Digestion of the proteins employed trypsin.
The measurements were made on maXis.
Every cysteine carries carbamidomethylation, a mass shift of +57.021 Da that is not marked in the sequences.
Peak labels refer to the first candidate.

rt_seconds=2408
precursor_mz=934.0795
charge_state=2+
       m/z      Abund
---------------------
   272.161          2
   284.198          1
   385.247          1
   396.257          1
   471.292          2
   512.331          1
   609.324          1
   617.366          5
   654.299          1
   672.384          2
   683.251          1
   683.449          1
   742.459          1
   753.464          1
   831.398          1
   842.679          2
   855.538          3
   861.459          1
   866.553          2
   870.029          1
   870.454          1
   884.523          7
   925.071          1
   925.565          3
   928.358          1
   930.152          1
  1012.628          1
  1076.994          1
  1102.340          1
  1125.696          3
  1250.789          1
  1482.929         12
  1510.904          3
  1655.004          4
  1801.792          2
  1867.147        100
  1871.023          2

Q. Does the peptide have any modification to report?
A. Negative.

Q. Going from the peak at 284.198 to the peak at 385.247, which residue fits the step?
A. The residue mass of threonine (T) is 101.048, which matches the gap of 101.049.

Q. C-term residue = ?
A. It is lysine (K).

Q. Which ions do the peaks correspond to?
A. precursor 1867.147 | y13 1482.929 | y8 884.523 | y5 617.366 | y15 1655.004 | precursor-NH3++ 925.565 | b8 855.538 | y10 1125.696 | b14 1510.904 | int(VAT) 272.161 | b7 742.459 | y9 1012.628 | b4 385.247 | b12 1250.789 | b3 284.198 | precursor-H2O++ 925.071

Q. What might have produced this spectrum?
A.
1) LVATPLFLKPGIPYPIK: 0.99

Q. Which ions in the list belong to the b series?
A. b3, b4, b7, b8, b12 and b14.